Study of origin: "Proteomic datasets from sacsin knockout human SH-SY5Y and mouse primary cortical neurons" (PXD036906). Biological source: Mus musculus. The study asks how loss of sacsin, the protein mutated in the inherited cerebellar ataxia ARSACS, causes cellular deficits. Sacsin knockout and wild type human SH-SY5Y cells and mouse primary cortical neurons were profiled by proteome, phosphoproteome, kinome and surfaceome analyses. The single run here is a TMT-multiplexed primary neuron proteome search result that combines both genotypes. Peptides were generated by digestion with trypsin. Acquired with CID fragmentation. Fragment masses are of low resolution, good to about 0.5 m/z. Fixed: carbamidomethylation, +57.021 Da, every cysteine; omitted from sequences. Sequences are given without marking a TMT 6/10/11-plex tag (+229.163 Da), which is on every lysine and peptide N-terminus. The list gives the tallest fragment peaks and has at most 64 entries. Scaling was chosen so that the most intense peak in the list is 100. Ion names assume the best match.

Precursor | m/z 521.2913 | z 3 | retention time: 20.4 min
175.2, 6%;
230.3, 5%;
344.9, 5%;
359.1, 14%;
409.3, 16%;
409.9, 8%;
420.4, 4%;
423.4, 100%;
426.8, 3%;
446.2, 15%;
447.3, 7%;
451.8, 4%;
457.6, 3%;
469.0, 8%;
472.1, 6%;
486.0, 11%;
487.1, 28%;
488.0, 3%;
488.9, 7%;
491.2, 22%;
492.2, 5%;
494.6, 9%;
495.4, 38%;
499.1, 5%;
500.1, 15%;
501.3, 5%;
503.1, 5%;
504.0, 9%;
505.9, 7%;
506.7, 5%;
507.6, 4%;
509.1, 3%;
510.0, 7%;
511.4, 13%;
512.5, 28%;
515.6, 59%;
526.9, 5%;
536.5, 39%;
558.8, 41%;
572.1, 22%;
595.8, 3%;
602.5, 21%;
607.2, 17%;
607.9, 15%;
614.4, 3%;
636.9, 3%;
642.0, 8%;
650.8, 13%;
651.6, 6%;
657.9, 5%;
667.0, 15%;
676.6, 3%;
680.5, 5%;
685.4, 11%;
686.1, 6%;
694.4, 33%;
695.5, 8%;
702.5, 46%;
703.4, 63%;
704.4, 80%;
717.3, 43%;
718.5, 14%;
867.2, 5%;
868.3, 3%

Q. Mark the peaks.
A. 423.4 is b3²⁺ or y8²⁺; 515.6 is p-H2O³⁺; 717.3 is y7; 536.5 is b5²⁺; 694.4 is b9²⁺; 572.1 is b6²⁺; 491.2 is y5; 602.5 is y9²⁺; 607.2 is b7²⁺; 718.5 is y7 isotope; 650.8 is b8²⁺; 685.4 is b9-H2O²⁺; 492.2 is y5 isotope; 420.4 is y4

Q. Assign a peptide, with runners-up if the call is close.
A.
1. EKEPEAASSR (confidence 0.95)

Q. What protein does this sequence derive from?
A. Ubiquitin carboxyl-terminal hydrolase 39 (Usp39, Q3TIX9), residues 35 to 44.

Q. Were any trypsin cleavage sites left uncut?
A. missed=1; after K2.

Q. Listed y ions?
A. y4, y5, y7 and y9.